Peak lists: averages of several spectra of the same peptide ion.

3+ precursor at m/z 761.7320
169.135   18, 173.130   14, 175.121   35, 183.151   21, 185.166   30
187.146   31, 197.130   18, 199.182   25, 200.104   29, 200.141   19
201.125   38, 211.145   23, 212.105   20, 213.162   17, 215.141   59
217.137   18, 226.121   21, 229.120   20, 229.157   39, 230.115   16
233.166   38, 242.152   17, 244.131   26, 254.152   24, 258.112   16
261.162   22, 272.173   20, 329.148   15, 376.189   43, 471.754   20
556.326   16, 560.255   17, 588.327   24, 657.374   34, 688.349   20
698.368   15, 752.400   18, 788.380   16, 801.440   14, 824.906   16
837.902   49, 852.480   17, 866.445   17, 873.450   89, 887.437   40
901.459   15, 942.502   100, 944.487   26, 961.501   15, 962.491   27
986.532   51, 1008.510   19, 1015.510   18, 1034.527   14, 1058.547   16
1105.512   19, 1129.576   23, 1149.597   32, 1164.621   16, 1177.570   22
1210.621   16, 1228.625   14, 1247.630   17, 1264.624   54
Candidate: GRDQM[Oxidation]LALNVNIPFSHWLR
How sure: 99%
Mods: oxidation on M5; Formula: C102H159N31O27S; Theoretical neutral mass: 2282.1742 Da; Intensity explained: 15%; Backbone bonds with an ion: 6 of 18; Source protein: Outer membrane usher protein FimD (fimD, P30130); Position in protein: 589-607; Protein's organism: Escherichia coli; Order not fixed by the main ion series: G1-A7, V10-N11, P13-L18
Peak assignments: 175.12 is y1; 471.75 is y7++; 788.38 is b7; 901.46 is b8; 942.50 is y7; 1015.51 is b9; 1164.62 is b11-CH4SO; 1210.62 is b11-H2O; 1228.63 is b11

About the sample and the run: Organism: Escherichia coli. Tandem mass spectra were obtained by HCD.